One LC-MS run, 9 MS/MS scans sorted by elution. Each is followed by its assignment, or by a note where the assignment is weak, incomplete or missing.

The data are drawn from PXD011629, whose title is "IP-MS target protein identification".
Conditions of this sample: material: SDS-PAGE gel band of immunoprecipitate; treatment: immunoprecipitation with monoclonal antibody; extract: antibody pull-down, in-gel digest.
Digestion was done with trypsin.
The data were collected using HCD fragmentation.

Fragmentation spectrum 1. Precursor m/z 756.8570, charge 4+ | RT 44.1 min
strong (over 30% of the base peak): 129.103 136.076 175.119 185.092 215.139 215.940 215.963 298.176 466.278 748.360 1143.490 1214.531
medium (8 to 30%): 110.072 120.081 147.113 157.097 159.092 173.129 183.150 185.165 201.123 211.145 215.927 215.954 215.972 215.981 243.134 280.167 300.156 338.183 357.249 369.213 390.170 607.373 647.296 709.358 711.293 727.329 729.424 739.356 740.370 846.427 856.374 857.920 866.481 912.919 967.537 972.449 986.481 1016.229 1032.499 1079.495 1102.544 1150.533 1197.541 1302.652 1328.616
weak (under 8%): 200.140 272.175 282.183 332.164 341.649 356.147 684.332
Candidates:
- LEM[Oxidation]IKPEEVNLEEYEEWHQDYRK at M+1 [85%]
- LEM[Oxidation]IKPEEVN[Deamidated]LEEYEEWHQDYRK [15%]
A deamidated peptide is hard to tell from a heavier isotope of the unmodified one.
Monoisotopic mass: 3022.4019 Da | Intensity explained: 28% | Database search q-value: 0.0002
Peak labels, assuming the first: imm(H) at 110.07; y1-H2O at 129.10; imm(Y) at 136.08; y1 at 147.11; imm(W) at 159.09; a2 at 215.14; b2 at 243.13; internal-PEE at 356.15; b3 at 390.17; y3 at 466.28; y5 at 709.36; y10++ at 727.33; y6 at 846.43; y12++ at 856.37; y13++ at 912.92; b8 at 986.48; y7 at 1032.50

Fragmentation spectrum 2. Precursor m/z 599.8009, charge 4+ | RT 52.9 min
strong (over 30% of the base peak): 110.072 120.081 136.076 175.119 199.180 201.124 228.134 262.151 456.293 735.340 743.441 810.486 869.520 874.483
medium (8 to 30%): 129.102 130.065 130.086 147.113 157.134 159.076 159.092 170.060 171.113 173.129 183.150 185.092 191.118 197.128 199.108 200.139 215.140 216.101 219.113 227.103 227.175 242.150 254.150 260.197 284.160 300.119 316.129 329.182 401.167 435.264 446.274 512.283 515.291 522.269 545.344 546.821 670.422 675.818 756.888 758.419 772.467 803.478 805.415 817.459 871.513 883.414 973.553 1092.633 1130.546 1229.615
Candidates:
- ASLNPSDTPPSVVNEDFLHDLK at M+1 [90%]
Monoisotopic mass: 2394.1703 Da | Intensity explained: 21% | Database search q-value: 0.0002
Peak labels: imm(H) at 110.07; imm(F) at 120.08; y1-H2O at 129.10; y1-NH3 at 130.09; y1 at 147.11; b2 at 159.08; b3-H2O at 254.15; y2 at 260.20; y4 at 512.28; y13++ at 756.89; y14++ at 805.42; b9 at 883.41; y9 at 1130.55; y10 at 1229.62

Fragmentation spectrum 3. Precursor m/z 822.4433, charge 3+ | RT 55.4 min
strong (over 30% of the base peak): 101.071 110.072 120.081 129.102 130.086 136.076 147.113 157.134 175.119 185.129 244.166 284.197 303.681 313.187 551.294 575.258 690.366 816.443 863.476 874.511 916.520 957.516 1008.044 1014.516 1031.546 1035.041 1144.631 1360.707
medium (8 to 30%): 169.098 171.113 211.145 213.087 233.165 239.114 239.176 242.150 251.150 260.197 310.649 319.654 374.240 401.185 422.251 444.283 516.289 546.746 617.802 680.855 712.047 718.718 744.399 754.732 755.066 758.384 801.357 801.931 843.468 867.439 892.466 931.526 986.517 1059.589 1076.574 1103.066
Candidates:
- LAQHTLQALQSELDSLRADNIK at M+1 [99%]
Monoisotopic mass: 2463.3082 Da | Intensity explained: 41% | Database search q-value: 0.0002
Peak labels: imm(Q) at 101.07; imm(H) at 110.07; y1-H2O at 129.10; y1-NH3 at 130.09; y1 at 147.11; a2 at 157.13; b2 at 185.13; y2 at 260.20; b3 at 313.19; y3 at 374.24; b5 at 551.29; y12++ at 680.86; b8 at 863.48; y16-NH3++ at 892.47; y8 at 916.52; y17++ at 957.52; y18++ at 1008.04; y9-NH3 at 1014.52; y9 at 1031.55; y19++ at 1076.57; b20++ at 1103.07; y10 at 1144.63; y12 at 1360.71

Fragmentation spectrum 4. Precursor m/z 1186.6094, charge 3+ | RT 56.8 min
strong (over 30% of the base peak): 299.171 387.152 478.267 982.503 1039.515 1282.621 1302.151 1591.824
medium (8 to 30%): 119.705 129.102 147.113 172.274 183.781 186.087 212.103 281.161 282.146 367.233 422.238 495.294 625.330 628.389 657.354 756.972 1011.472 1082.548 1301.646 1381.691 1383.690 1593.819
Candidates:
- QGILTINSQPNIN[Deamidated]GKPSSDPIVGWGPSGGYVFQK at M+1 [70%]
- QGILTINSQPN[Deamidated]INGKPSSDPIVGWGPSGGYVFQK at M+1 [15%]
Peak labels, assuming the first: y1-H2O at 129.10; y1 at 147.11; b2 at 186.09; internal-PN at 212.10; b3-H2O at 281.16; b3-NH3 at 282.15; b3 at 299.17; internal-PIVG at 367.23; internal-PSSD at 387.15; y3 at 422.24; b5-H2O at 495.29; internal-PNIN[Deamidated]GK at 625.33; y9 at 982.50; y10 at 1039.52; y12 at 1282.62; y25++ at 1301.65; y25++ isotope at 1302.15; y13 at 1381.69; y15 at 1591.82

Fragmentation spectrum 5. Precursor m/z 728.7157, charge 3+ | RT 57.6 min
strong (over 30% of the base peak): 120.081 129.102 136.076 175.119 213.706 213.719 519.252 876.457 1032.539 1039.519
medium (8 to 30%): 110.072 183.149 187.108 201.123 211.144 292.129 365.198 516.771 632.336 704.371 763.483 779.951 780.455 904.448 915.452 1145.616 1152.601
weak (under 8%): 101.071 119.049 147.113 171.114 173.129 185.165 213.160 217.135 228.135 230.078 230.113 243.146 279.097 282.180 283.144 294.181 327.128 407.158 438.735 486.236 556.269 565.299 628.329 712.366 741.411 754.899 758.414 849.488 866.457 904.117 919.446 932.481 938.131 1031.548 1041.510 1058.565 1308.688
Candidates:
- IKVN[Deamidated]GIDYQLYFPITQDR [80%]
Peak labels: imm(Q) at 101.07; imm(F) at 120.08; imm(Y) at 136.08; internal-GI at 171.11; y1 at 175.12; internal-PI-CO at 183.15; internal-PI at 211.14; internal-TQ at 230.11; internal-DY at 279.10; internal-YQ at 292.13; y6++ at 365.20; internal-DYQ at 407.16; y7++ at 438.74; b9++ at 516.77; y4 at 519.25; y5 at 632.34; y6-NH3 at 712.37; b7 at 741.41; y7 at 876.46; b9 at 1032.54; y8 at 1039.52; b10 at 1145.62; y9 at 1152.60; b11 at 1308.69

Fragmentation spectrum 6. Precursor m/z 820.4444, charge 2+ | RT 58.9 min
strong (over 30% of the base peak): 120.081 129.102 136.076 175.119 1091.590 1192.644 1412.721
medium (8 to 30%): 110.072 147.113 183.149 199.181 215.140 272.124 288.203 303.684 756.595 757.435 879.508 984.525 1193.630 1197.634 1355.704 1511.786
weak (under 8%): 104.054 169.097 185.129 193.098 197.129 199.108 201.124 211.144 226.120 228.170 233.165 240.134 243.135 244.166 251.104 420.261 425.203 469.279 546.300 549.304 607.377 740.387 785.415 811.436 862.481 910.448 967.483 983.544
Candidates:
- KVGYTPDW[Dioxidation]IFLLR [85%]
Monoisotopic mass: 1638.8770 Da | Intensity explained: 53% | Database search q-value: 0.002
Peak labels: imm(F) at 120.08; imm(Y) at 136.08; y1 at 175.12; internal-TP at 199.11; b2-NH3 at 211.14; b2 at 228.17; y2 at 288.20; y8++ at 546.30; b5 at 549.30; parent-H2O++ at 811.44; y6-NH3 at 862.48; y6 at 879.51; y8 at 1091.59; y9 at 1192.64; y10 at 1355.70; y11 at 1412.72; y12 at 1511.79

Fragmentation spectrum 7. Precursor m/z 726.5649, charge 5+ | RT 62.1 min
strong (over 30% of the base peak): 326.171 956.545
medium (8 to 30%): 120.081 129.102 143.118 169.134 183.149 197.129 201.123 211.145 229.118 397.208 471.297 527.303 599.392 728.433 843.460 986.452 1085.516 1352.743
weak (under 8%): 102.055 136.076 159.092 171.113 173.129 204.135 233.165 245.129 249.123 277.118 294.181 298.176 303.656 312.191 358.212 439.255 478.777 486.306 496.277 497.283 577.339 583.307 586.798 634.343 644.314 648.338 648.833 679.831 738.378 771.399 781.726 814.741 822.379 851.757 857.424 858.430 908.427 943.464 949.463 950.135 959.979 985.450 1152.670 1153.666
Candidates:
- GISDPLTVFEQTEAAAREEILAN[Deamidated]GGSLSHHHGVGK [90%]
Monoisotopic mass: 3627.7918 Da | Intensity explained: 20% | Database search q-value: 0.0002
Peak labels: imm(E) at 102.06; imm(F) at 120.08; y1-H2O at 129.10; a2 at 143.12; b2 at 171.11; y2 at 204.14; y5 at 497.28; b6 at 583.31; y12++ at 586.80; y6 at 634.34; y13++ at 644.31; y14++ at 679.83; y7 at 771.40; y24+++ at 814.74; y8 at 858.43; y27+++ at 949.46

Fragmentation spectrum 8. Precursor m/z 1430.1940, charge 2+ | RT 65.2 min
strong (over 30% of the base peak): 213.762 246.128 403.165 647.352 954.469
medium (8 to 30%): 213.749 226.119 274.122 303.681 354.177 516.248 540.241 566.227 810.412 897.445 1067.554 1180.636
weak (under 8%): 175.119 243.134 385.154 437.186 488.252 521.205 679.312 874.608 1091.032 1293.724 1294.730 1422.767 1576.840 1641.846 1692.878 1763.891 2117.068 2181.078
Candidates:
- C[Carbamidomethyl]LEIYPQQADAM[Oxidation]ELLLGSYPEFVR at M+1 [90%]
Monoisotopic mass: 2857.3667 Da | Intensity explained: 68% | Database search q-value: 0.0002
Peak labels: y1 at 175.12; internal-PQ at 226.12; internal-LE at 243.13; a2 at 246.13; b2 at 274.12; internal-PQQ at 354.18; b3-H2O at 385.15; b3 at 403.17; a4 at 488.25; b4 at 516.25; internal-PQQAD at 540.24; y5 at 647.35; b5 at 679.31; y6 at 810.41; y7 at 897.45; y8 at 954.47; y9 at 1067.55; y10 at 1180.64; y11 at 1293.72; y11 isotope at 1294.73; y12 at 1422.77; y14-CH4SO at 1576.84

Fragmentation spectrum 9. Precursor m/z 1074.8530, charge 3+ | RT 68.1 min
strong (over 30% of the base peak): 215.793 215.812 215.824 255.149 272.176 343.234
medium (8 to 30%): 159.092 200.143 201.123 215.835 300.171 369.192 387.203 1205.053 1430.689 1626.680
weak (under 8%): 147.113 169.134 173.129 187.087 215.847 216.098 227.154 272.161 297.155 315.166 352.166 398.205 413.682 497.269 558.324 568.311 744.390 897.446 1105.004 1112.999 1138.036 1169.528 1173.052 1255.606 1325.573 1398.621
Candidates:
- WISLNTVALVTDNAVYHW[Dioxidation]SM[Oxidation]EGESQPVK [35%]
Peak labels: y1 at 147.11; imm(W) at 159.09; internal-IS-CO at 173.13; internal-IS at 201.12; internal-NT at 216.10; internal-TVA at 272.16; a2 at 272.18; internal-SLN-H2O at 297.16; b2 at 300.17; internal-SLN at 315.17; y3 at 343.23; b3-H2O at 369.19; b3 at 387.20; y5 at 558.32; y7 at 744.39; y19++ at 1113.00; y20++ at 1169.53; y21-CH4SO++ at 1173.05; y21++ at 1205.05; y11 at 1325.57; y12-CH4SO at 1398.62